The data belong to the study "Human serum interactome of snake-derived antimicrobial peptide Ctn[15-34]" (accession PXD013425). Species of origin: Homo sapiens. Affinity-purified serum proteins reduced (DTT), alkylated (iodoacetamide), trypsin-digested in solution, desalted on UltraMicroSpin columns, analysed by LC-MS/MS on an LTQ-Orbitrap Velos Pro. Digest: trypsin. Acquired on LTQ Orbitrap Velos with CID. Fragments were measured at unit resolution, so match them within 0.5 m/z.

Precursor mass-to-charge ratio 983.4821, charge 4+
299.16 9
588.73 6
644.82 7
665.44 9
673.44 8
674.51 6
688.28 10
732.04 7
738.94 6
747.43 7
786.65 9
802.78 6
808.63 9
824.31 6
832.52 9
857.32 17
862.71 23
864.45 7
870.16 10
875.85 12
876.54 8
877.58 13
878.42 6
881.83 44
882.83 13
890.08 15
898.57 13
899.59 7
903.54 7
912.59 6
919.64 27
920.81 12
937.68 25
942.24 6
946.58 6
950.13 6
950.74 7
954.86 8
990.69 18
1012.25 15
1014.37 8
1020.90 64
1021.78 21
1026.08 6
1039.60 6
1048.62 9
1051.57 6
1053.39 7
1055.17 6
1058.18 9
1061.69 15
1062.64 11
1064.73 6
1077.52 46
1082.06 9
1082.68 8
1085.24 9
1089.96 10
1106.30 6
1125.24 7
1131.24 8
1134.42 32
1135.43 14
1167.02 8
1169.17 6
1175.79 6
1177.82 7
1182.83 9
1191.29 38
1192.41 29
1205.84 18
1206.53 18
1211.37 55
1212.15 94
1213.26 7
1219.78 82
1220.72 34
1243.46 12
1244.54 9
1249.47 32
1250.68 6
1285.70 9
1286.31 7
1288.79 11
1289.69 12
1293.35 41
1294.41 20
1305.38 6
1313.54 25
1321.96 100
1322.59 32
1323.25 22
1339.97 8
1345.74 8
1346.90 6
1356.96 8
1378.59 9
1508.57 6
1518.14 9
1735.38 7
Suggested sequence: NAIGGKFPLYNLGFGNNLN[Deamidated]YNFLENMALENHGFAR, 35%; else NAIGGKFPLYNLGFGNN[Deamidated]LNYNFLENMALENHGFAR, 30%; else NAIGGKFPLYNLGFGNNLNYNFLEN[Deamidated]MALENHGFAR, 10%; else NAIGGKFPLYNLGFGNNLNYN[Deamidated]FLENMALENHGFAR, 5%
The peaks do not settle the modification site.
Precursor neutral mass: 3929.899 Da
Peak annotations for the leading candidate: b(3) 299.16, b(12)^2 644.82, b(13)^2 673.44, b(7) 688.28, b(16)^2 832.52, y(23)^3 or y(15)^2 881.83, b(9) 898.57, b(9) isotope 899.59, y(24)^3 919.64, y(9) 1014.37, y(17)^2 1020.90, b(10) 1061.69, b(10) isotope 1062.64, y(18)^2 1077.52, y(28)^3 1082.06, b(20)^2 1085.24, y(29)^3 1131.24, y(19)^2 1134.42, b(11) 1175.79, y(20)^2 1191.29, y(21)^2 1219.78, y(33)^3 1249.47, b(12) 1288.79, y(22)^2 1293.35, y(23)^2 1321.96, b(13) 1345.74, b(13) isotope 1346.90, y(24)^2 1378.59